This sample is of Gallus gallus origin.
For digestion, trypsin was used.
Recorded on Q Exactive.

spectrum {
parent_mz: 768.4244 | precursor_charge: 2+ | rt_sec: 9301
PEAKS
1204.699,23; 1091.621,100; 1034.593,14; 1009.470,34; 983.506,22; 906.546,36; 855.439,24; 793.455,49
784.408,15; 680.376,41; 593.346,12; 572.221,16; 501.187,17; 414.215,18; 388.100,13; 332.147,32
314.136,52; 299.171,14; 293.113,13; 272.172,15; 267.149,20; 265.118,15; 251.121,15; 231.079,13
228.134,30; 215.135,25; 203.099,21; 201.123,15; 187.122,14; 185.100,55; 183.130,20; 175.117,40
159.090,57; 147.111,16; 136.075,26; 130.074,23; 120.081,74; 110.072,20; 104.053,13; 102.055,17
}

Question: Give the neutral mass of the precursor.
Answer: That works out to 1534.834 Da: (m/z − 1.00728) × 2.

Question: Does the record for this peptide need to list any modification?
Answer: No modification to report.

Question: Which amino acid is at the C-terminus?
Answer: Arginine, R.

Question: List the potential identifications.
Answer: TTEIGQLISAYLAR
Confidence: confident

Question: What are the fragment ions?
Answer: 102.055 [imm E]; 136.075 [imm Y]; 175.117 [y_1]; 201.123 [internal IS]; 203.099 [b_2]; 299.171 [internal IGQ]; 314.136 [b_3-H2O]; 332.147 [b_3]; 593.346 [y_5]; 680.376 [y_6]; 793.455 [y_7]; 906.546 [y_8]; 1034.593 [y_9]; 1091.621 [y_10]; 1204.699 [y_11]